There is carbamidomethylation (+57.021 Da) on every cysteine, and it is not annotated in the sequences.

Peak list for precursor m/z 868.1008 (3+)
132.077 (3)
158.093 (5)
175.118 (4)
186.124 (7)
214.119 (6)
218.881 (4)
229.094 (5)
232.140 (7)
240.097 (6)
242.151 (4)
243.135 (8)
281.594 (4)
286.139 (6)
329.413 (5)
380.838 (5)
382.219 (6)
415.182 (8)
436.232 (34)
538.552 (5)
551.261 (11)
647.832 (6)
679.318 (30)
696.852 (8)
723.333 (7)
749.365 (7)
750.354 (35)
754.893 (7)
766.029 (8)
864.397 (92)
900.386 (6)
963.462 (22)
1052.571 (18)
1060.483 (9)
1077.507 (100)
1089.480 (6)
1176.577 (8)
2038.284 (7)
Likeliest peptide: GDLEQLTSLLQNNVNVNAQN(deam)GFGR
Match probability: 0.98
Mods: deamidation on N20; Elemental formula: C109H176N34O40; Precursor error: +0.9 ppm; Bond coverage: 12 of 23; Protein match: Cyclin-dependent kinase 4 inhibitor C (CDKN2C, P42773); Protein positions: 16-39; Observed mass: 2601.281 Da; Order taken from the database: G1-L3, Q5-N13, G21-F22
Fragment matches:
158.09	y1-NH3
175.12	y1
186.12	int(NV-CO)
214.12	int(NV)
229.09	int(NN)
232.14	y2
242.15	int(QL)
243.14	int(LE)
286.14	b3
415.18	b4
436.23	y4
551.26	y5
679.32	y6
750.35	y7
864.40	y8
963.46	y9
1052.57	b10-H2O
1060.48	y10-NH3
1077.51	y10
1176.58	y11

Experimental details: Sample species: Homo sapiens. Peptides were generated by digestion with trypsin. Fragmentation mode: HCD.